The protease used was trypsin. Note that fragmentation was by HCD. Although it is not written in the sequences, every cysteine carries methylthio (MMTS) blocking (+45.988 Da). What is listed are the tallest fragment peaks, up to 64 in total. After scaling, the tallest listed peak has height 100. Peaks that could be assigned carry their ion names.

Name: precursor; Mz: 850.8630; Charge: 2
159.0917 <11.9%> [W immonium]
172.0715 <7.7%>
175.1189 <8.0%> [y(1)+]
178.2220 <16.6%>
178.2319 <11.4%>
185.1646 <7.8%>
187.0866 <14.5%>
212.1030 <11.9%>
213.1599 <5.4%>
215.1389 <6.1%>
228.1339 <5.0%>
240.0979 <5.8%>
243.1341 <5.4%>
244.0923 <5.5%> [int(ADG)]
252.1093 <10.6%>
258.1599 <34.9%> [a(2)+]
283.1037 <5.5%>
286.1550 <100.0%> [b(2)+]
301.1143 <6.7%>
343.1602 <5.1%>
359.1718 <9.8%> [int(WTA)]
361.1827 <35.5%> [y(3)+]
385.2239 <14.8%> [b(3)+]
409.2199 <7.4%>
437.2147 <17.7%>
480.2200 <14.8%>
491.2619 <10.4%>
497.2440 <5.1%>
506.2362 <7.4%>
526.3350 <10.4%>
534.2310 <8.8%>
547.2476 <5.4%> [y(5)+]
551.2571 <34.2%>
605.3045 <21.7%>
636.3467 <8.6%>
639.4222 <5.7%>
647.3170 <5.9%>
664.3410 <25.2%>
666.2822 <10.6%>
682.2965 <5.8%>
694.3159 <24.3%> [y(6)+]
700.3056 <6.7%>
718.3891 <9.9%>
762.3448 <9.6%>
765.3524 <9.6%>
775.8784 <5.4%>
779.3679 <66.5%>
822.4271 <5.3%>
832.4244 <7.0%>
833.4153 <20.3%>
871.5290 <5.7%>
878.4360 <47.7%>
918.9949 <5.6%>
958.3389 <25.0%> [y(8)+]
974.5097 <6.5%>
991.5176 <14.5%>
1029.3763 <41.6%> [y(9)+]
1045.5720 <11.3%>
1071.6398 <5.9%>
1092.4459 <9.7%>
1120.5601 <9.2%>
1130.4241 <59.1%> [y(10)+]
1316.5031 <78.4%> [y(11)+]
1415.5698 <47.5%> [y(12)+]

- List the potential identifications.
  VWVWTACDFADGER
Reliability: 99%

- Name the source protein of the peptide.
  E3 SUMO-protein ligase RanBP2 (Ranbp2, Q9ERU9), residues 2238 to 2251.

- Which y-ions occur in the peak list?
  y1, y3, y5, y6, y8, y9, y10, y11 and y12.